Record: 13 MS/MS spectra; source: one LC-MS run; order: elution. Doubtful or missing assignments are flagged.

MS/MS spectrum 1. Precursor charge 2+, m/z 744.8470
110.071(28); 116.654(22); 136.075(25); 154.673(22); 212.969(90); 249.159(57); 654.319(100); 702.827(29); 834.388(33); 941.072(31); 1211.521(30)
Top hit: not identified
Precursor neutral mass: 1487.679 Da

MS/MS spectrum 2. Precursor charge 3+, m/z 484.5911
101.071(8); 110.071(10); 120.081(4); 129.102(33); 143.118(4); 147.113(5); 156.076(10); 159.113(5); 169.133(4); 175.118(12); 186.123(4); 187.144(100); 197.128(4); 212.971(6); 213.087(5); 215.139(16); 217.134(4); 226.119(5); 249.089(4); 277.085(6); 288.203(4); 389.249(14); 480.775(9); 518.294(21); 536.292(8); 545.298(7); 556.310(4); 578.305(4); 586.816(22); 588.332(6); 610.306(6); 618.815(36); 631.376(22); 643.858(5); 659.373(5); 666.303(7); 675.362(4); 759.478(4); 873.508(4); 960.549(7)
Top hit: TLM[+15.9949]ESNKLETIR selected as M+1
Probability: 99%
PTMs: oxidation on M3; Share of listed intensity explained: 70%; Taxon: Bos taurus; Precursor neutral mass: 1450.751 Da (M+1 peak)
Labelled peaks: 175.12 is y1, 288.20 is y2, 389.25 is y3, 518.29 is y4, 631.38 is y5, 759.48 is y6, 873.51 is y7, 960.55 is y8, 480.78 is y8++, 545.30 is y9++, 618.82 is y10++, 675.36 is y11++, 215.14 is b2, 186.12 is y3-H2O++, 536.29 is y9-H2O++, 586.82 is y10-CH4SO++, 610.31 is y10-NH3++, 197.13 is b2-H2O, 187.14 is a2, 249.09 is int. M[+15.9949]E-CO, 277.09 is int. M[+15.9949]E

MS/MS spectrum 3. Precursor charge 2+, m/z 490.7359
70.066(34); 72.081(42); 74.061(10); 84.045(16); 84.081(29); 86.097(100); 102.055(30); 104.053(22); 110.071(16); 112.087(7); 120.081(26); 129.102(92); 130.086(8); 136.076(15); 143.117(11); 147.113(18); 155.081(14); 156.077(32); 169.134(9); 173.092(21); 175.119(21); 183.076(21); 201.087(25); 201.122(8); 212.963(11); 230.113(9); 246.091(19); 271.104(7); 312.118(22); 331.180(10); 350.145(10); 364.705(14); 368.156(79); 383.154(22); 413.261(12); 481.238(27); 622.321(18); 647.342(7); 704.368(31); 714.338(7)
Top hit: EAEAVIPDH
Probability: 99%
PTMs: none; Precursor error: -3.9 ppm; Share of listed intensity explained: 54%; Precursor neutral mass: 979.457 Da
Labelled peaks: 156.08 is y1, 271.10 is y2, 368.16 is y3, 481.24 is y4, 201.09 is b2, 350.15 is y3-H2O, 183.08 is b2-H2O, 312.12 is b3-H2O, 383.15 is b4-H2O, 102.06 is a1, 173.09 is a2, 70.07 is Imm-P, 72.08 is Imm-V, 84.05 is Imm-E-H2O, 86.10 is Imm-L/I, 110.07 is Imm-H

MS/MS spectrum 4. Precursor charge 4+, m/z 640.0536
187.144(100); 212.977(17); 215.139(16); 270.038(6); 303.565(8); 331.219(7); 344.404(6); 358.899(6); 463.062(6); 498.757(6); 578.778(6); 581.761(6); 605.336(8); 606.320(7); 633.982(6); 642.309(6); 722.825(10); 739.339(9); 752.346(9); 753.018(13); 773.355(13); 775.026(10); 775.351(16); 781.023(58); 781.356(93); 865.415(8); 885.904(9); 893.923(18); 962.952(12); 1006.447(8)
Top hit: TLSGGESHGALTSAMTHNEDLDRR selected as M+2
Probability: 90%
PTMs: none; Share of listed intensity explained: 64%; Taxon: Bos taurus; Precursor neutral mass: 2556.185 Da (M+2 peak)
Labelled peaks: 331.22 is y2, 722.83 is y12++, 773.36 is y13++, 865.42 is y15++, 893.92 is y16++, 781.02 is y22+++, 215.14 is b2, 187.14 is a2, 781.36 is y22+++ isotope

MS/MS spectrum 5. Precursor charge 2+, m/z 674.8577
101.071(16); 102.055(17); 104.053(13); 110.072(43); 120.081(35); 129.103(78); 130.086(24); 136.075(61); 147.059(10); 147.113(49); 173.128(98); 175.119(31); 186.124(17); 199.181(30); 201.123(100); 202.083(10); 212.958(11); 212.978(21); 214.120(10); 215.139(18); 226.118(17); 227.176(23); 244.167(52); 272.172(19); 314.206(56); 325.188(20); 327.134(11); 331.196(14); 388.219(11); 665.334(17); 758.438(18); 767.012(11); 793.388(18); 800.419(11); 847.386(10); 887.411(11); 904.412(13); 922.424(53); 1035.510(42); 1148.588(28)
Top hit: TVIIEQSW[+3.9949]GSPK
Probability: 90%
PTMs: oxidation to kynurenine on W8; Precursor error: -1.9 ppm; Share of listed intensity explained: 64%; Taxon: Bos taurus; Precursor neutral mass: 1347.701 Da
Labelled peaks: 147.11 is y1, 244.17 is y2, 331.20 is y3, 388.22 is y4, 665.33 is y6, 793.39 is y7, 922.42 is y8, 1035.51 is y9, 1148.59 is y10, 201.12 is b2, 314.21 is b3, 129.10 is y1-H2O, 130.09 is y1-NH3, 904.41 is y8-H2O, 173.13 is a2, 199.18 is int. II-CO, 227.18 is int. II, 101.07 is Imm-Q, 102.06 is Imm-E

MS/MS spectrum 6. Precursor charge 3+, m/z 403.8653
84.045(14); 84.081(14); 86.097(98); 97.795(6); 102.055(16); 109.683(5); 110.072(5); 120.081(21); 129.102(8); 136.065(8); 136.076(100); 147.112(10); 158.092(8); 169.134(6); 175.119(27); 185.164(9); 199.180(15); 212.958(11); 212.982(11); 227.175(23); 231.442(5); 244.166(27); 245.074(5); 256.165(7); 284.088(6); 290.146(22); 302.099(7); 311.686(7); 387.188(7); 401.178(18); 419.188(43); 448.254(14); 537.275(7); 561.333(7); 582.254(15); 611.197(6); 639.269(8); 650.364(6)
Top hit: LLVDEGYEDR selected as M+1
Probability: 99%
PTMs: none; Share of listed intensity explained: 67%; Taxon: Bos taurus; Precursor neutral mass: 1208.574 Da (M+1 peak)
Labelled peaks: 175.12 is y1, 290.15 is y2, 419.19 is y3, 582.25 is y4, 639.27 is y5, 227.18 is b2, 158.09 is y1-NH3, 401.18 is y3-H2O, 199.18 is a2, 284.09 is int. DEG-H2O, 302.10 is int. DEG, 84.05 is Imm-E-H2O, 86.10 is Imm-L/I, 102.06 is Imm-E, 136.08 is Imm-Y

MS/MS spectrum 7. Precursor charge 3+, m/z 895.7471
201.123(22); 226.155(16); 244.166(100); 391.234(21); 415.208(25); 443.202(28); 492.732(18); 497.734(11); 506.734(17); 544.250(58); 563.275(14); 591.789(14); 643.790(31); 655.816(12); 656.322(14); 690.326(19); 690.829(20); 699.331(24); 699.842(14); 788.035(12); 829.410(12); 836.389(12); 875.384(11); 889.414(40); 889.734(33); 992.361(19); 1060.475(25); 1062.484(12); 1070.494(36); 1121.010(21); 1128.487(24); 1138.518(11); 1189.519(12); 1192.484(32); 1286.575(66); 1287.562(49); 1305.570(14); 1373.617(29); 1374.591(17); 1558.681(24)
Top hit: ASFHTPFSHLGQSPEGC[+71.0371]SSYTFPK selected as M+2
Probability: 99%
PTMs: propionamide on C17; Share of listed intensity explained: 67%; Taxon: Bos taurus; Precursor neutral mass: 2684.219 Da (M+2 peak)
Labelled peaks: 244.17 is y2, 391.23 is y3, 829.41 is y7, 415.21 is y7++, 1060.48 is y9, 1189.52 is y10, 1286.58 is y11, 643.79 is y11++, 1373.62 is y12, 1558.68 is y14, 836.39 is y15++, 1070.49 is y19++, 1121.01 is y20++, 443.20 is b4, 544.25 is b5, 506.73 is b9++, 563.28 is b10++, 591.79 is b11++, 655.82 is b12++, 699.33 is b13++, 226.16 is y2-H2O, 497.73 is b9-H2O++, 690.33 is b13-H2O++, 656.32 is b12++ isotope, 690.83 is b13-H2O++ isotope

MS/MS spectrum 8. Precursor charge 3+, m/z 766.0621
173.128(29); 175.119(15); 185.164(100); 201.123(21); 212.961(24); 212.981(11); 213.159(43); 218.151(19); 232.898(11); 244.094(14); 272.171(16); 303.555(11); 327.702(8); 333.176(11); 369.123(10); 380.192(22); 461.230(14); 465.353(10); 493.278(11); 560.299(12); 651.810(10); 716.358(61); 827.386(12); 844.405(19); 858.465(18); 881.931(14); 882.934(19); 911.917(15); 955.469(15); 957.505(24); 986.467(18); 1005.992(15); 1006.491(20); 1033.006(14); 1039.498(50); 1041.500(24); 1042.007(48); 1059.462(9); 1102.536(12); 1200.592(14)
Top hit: VIATFTC[+71.0371]SGEKEVNLAVQDAK selected as M+2
Probability: 90%
PTMs: propionamide on C7; Share of listed intensity explained: 46%; Taxon: Bos taurus; Precursor neutral mass: 2295.164 Da (M+2 peak)
Labelled peaks: 218.15 is y2, 333.18 is y3, 461.23 is y4, 560.30 is y5, 858.47 is y8, 881.93 is y16++, 955.47 is y17++, 1005.99 is y18++, 1041.50 is y19++, 213.16 is b2, 201.12 is y2-NH3, 1033.01 is y19-NH3++, 185.16 is a2, 1006.49 is y18++ isotope, 1042.01 is y19++ isotope

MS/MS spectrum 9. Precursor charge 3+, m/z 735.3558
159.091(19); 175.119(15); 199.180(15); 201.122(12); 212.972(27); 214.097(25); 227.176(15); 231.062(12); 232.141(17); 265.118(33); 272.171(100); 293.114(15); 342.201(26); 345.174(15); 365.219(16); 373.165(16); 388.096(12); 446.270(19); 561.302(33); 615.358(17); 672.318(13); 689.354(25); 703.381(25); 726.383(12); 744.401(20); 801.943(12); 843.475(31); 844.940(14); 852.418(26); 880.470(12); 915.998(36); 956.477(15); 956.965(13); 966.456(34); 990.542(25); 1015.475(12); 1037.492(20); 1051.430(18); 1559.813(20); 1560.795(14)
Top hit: YESEKNNGAGYFVEHLAFK selected as M+1
Probability: 45%
Runners-up: YESEKNN[+0.9840]GAGYFVEHLAFK, 35%; YESEKN[+0.9840]NGAGYFVEHLAFK, 10%
Taxon: Bos taurus; Precursor neutral mass: 2203.046 Da (M+1 peak)
Labelled peaks, taking the likeliest candidate: 365.22 is y3, 615.36 is y5, 744.40 is y6, 843.48 is y7, 990.54 is y8, 293.11 is b2, 265.12 is a2

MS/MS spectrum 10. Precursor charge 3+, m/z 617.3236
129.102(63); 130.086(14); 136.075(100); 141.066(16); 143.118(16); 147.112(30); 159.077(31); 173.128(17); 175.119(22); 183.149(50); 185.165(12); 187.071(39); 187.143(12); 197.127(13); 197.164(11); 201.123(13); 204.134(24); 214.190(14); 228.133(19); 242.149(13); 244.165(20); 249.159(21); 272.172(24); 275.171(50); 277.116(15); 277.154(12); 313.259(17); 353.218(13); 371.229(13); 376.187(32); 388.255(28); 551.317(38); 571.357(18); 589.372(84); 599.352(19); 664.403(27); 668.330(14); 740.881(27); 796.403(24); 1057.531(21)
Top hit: AAVQVLDDIEKC[+47.9847]LEKK
Probability: 35%
Precursor neutral mass: 1848.949 Da
Labelled peaks: 147.11 is y1, 668.33 is y5, 740.88 is y12++, 242.15 is b3, 129.10 is y1-H2O, 130.09 is y1-NH3, 796.40 is y13-NH3++

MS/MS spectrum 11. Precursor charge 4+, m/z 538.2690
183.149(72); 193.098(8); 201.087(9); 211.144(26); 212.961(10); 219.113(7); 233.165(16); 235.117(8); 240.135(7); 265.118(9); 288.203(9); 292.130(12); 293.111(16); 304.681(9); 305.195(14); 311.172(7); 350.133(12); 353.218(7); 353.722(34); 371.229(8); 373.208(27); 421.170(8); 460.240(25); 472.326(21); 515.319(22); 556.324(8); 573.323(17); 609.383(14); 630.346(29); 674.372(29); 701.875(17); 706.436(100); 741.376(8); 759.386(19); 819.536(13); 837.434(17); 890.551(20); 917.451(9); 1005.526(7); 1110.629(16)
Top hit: EKLPWTEFAESAEDGPTIK selected as M+2
Probability: 90%
PTMs: none; Share of listed intensity explained: 15%; Taxon: Bos taurus; Precursor neutral mass: 2149.047 Da (M+2 peak)
Labelled peaks: 515.32 is y5, 630.35 is y6, 759.39 is y7, 917.45 is y9, 371.23 is b3, 741.38 is y7-H2O, 240.14 is b2-H2O, 353.22 is b3-H2O

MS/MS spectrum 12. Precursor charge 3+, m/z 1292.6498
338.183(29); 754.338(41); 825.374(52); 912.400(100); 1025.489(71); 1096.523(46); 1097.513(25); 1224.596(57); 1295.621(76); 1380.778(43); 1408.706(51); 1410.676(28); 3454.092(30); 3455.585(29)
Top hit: ALELSLAETKPQVPSSQEEEDLALAQALSASEAEYR selected as M+2
Probability: 90%
PTMs: none; Share of listed intensity explained: 83%; Taxon: Bos taurus; Precursor neutral mass: 3874.928 Da (M+2 peak)
Labelled peaks: 338.18 is y2, 754.34 is y6, 825.37 is y7, 912.40 is y8, 1025.49 is y9, 1096.52 is y10, 1224.60 is y11, 1295.62 is y12, 1408.71 is y13, 1380.78 is b13

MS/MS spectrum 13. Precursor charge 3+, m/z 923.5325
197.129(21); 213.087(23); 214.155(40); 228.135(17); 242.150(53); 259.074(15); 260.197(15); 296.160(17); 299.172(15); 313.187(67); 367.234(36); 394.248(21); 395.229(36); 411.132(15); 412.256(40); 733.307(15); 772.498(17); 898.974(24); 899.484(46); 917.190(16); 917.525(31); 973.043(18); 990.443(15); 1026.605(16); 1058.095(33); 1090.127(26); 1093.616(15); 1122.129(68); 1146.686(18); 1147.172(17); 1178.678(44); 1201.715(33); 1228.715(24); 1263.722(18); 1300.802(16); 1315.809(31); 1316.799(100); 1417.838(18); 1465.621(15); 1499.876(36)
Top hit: QLAVLGAGLM[+15.9949]GAGIAQVSVDKGLQTILK selected as M+1
Probability: 90%
PTMs: oxidation on M10; Share of listed intensity explained: 59%; Taxon: Bos taurus; Precursor neutral mass: 2767.576 Da (M+1 peak)
Labelled peaks: 260.20 is y2, 772.50 is y7, 1201.72 is y11, 1499.88 is y14, 973.04 is y19++, 1058.10 is y21++, 1093.62 is y22++, 1122.13 is y23++, 1178.68 is y24++, 1263.72 is y26++, 242.15 is b2, 313.19 is b3, 412.26 is b4, 1090.13 is y23-CH4SO++, 296.16 is b3-NH3, 394.25 is b4-H2O, 395.23 is b4-NH3, 214.16 is a2, 917.19 is p-H2O+++, 917.53 is p-NH3+++, 228.14 is int. QV, 299.17 is int. AQV

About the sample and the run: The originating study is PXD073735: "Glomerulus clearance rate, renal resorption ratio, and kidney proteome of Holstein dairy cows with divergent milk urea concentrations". Species: Bos taurus. Conditions of this sample: strain: German Holstein; material: kidney cortex and medulla; medium: total mixed ration, 15% crude protein. The protease here was trypsin. Mass spectrometer used: Q Exactive HF.